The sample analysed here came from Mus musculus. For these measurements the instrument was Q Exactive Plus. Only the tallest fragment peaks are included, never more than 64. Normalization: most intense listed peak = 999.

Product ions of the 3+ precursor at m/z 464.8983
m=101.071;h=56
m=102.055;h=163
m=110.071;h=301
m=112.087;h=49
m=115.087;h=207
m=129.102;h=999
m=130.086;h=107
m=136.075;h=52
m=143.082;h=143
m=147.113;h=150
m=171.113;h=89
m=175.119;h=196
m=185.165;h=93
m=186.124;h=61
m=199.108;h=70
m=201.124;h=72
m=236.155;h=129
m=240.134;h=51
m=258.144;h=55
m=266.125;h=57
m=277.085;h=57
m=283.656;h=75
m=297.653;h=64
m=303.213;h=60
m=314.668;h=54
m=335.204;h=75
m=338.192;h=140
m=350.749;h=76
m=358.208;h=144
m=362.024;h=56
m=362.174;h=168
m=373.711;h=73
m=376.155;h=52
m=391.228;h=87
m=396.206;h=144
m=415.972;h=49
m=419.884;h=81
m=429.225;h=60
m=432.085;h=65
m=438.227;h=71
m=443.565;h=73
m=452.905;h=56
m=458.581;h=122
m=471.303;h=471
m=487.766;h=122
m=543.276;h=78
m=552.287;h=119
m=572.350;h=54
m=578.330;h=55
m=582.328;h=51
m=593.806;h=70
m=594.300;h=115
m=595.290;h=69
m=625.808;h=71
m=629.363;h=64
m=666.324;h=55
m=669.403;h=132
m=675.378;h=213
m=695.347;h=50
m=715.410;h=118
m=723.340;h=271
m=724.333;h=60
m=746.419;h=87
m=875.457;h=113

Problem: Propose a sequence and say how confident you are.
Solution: {"AAM[Oxidation]EVEAPSKSTR": "confident, 99%"}

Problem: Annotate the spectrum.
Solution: {"y1": 175.119, "y5": 578.330, "y6": 675.378, "y6++": 338.192, "y7": 746.419, "y7++": 373.711, "y8": 875.457, "y9++": 487.766, "y10++": 552.287, "y11++": 625.808, "b2": 143.082, "y8-H2O++": 429.225, "y11-CH4SO++": 593.806, "a2": 115.087, "parent-CH4SO+++": 443.565, "internal M[Oxidation]EV": 376.155, "imm. E": 102.055, "imm. R-NH3": 112.087}

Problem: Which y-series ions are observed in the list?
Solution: y1, y5, y6, y7, y8, y9, y10 and y11.

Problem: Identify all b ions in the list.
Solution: b2.

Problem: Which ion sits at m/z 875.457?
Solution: Peak at m/z 875.457, assigned y8: the last 8 residues (EAPSKSTR), charge 1+.